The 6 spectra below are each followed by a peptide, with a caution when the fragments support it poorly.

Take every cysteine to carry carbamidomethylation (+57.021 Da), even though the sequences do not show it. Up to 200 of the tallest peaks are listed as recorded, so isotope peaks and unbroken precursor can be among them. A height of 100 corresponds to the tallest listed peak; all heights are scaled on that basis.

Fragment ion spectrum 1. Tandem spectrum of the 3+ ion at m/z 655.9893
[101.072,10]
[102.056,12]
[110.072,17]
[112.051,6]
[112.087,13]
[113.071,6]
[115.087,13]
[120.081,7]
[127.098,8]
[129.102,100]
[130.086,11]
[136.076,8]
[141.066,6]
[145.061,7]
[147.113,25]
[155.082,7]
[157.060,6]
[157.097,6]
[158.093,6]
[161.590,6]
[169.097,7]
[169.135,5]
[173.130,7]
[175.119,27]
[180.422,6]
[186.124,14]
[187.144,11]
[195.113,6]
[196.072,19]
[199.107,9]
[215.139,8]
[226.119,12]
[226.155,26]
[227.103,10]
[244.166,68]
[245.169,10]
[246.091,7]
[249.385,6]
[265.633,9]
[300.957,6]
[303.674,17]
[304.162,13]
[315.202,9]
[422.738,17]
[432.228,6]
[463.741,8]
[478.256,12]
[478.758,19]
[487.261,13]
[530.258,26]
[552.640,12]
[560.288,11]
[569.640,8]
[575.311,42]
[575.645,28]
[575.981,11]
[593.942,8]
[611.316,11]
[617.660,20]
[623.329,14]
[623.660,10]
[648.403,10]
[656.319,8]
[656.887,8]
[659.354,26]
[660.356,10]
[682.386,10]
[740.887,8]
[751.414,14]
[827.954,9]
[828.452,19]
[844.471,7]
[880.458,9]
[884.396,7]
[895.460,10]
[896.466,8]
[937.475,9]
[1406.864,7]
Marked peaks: 147.113 y1 +K, 244.166 y2 +P, 315.202 y3 +A, 560.288 y5 +NM, 659.354 y6 +V, 844.471 y8 +GK, 422.738 y8^2+, 487.261 y9^2+ +E, 827.954 y15^2+, 145.061 b2 +GS, 129.102 y1-H2O, 130.086 y1-NH3, 226.155 y2-H2O, 478.256 y9-H2O^2+, 895.460 b9-H3PO4, 623.329 p-H3PO4^3+, 682.386 PTRVLD internal, 102.056 immonium E, 112.087 immonium R-NH3, 245.169 y2 M+1, 623.660 p-H3PO4^3+ M+1, 660.356 y6 M+1, 896.466 b9-H3PO4 M+1
Call: GSS[Phospho]PTRVLDEGKVNMAPK
Match confidence: 0.90

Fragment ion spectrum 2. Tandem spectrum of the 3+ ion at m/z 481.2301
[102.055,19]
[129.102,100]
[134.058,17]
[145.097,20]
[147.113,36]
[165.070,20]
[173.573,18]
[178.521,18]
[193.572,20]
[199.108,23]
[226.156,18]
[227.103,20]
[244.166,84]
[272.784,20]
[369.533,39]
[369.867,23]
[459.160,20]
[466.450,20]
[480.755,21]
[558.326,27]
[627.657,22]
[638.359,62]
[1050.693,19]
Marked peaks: no assignments
Call: not identified

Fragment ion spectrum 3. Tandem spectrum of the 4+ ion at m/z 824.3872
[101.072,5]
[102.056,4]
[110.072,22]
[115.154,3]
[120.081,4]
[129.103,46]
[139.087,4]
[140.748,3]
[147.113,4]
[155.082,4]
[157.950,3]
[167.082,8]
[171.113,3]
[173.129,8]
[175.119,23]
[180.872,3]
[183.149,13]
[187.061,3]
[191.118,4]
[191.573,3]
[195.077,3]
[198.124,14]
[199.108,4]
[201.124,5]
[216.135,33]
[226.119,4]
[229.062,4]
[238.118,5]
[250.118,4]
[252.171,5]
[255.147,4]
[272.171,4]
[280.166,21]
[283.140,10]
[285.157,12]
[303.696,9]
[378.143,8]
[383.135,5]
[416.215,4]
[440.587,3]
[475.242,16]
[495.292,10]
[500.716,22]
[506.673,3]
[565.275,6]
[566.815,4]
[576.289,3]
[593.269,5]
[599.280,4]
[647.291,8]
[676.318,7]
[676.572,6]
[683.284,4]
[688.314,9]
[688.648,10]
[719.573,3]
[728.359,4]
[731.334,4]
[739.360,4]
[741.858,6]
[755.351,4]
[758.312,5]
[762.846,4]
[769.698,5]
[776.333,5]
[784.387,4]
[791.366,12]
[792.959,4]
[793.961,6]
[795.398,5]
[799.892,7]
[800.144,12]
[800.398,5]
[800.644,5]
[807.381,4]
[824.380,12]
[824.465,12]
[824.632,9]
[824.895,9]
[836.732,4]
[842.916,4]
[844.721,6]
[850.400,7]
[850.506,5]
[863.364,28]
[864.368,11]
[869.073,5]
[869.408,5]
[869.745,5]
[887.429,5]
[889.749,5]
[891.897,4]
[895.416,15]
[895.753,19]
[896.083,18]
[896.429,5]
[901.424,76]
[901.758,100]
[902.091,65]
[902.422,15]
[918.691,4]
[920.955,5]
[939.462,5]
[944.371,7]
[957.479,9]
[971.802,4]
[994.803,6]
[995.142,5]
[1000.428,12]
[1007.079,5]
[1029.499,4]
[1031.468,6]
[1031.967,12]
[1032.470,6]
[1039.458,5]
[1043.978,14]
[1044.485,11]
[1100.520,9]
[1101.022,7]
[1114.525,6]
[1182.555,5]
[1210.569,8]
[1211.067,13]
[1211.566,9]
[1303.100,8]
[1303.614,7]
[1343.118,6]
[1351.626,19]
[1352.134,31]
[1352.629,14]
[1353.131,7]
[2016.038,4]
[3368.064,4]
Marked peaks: no assignments
Call: not identified

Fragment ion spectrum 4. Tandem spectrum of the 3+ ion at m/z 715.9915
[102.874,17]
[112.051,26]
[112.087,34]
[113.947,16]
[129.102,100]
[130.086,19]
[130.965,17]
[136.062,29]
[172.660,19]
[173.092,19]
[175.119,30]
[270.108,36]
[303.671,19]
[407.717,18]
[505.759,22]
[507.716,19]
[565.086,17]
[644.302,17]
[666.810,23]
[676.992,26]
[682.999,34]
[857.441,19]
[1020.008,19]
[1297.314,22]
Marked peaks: no assignments
Call: none found

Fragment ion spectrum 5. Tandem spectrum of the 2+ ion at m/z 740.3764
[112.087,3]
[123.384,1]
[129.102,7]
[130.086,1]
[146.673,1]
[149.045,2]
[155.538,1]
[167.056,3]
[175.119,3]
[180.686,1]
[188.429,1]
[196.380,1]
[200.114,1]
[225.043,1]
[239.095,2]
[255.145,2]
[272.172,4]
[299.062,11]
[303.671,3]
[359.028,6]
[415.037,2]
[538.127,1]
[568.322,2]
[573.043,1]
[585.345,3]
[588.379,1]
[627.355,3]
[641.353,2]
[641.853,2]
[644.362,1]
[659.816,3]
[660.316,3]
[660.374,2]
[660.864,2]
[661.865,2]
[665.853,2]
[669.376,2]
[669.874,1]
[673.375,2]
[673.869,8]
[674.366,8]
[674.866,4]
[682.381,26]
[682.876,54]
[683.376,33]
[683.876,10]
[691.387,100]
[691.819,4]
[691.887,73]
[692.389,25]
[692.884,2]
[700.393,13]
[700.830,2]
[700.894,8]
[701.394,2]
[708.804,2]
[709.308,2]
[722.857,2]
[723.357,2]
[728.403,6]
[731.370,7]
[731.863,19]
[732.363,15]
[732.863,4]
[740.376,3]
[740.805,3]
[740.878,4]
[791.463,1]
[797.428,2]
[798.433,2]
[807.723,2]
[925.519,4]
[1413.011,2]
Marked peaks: no assignments
Call: no reliable match

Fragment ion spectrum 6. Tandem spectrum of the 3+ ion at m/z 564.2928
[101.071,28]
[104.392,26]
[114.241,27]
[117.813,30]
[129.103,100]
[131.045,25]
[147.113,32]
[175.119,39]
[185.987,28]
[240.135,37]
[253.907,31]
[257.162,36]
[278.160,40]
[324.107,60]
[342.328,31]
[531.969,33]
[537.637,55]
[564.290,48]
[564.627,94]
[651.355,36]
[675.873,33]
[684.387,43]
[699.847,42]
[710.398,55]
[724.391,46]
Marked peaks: no assignments
Call: no confident match

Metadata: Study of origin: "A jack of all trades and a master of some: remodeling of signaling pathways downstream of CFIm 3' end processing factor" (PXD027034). Organism(s): Homo sapiens. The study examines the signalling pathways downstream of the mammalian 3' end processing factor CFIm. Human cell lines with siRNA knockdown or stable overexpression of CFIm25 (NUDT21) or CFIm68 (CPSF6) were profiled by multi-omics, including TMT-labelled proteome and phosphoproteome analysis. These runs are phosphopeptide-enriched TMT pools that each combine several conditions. The peptides were measured on Q Exactive HF.